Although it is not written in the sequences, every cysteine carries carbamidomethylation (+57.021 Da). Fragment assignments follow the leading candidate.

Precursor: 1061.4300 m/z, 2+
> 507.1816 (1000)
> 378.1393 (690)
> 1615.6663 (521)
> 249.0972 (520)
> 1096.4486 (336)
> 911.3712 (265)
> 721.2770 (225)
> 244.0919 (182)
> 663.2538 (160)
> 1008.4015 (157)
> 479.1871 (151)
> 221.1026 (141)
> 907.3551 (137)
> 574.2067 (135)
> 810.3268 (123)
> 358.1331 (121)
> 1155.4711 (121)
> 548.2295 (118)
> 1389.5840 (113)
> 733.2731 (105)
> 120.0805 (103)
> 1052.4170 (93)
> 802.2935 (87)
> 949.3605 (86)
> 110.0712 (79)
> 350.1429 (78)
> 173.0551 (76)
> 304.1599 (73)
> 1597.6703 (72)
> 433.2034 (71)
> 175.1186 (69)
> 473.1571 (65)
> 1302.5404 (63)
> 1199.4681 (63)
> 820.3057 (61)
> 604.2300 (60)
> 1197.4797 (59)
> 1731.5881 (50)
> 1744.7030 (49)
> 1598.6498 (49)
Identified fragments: 110.0712 = immonium H, 120.0805 = immonium F, 221.1026 = a2, 249.0972 = b2, 350.1429 = a3, 358.1331 = y3, 378.1393 = b3, 473.1571 = y4, 479.1871 = a4, 507.1816 = b4, 574.2067 = y5, 604.2300 = b5, 721.2770 = y6, 733.2731 = b6, 802.2935 = b7-H2O, 820.3057 = b7, 907.3551 = y7, 949.3605 = b8-H2O, 1008.4015 = y8, 1052.4170 = parent-H2O²⁺, 1155.4711 = y9, 1197.4797 = b10-H2O, 1302.5404 = y10, 1389.5840 = y11, 1597.6703 = y13-H2O, 1615.6663 = y13, 1744.7030 = y14
Proposed peptide: [Gln->pyro-Glu]-QHEEPESFFTWFTDHSD
Reliability: very likely
Alternative assignments: -
Mods: cyclisation to pyroglutamate on the N-terminus; Monoisotopic mass: 2120.8388 Da; Error: +3.1 ppm; Intensity explained: 76%; Bonds covered: 13 of 16; Residues the ladder does not order: Q1-H2, H15-D17

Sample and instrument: The sample analysed here came from Homo sapiens. Note that fragmentation was by HCD.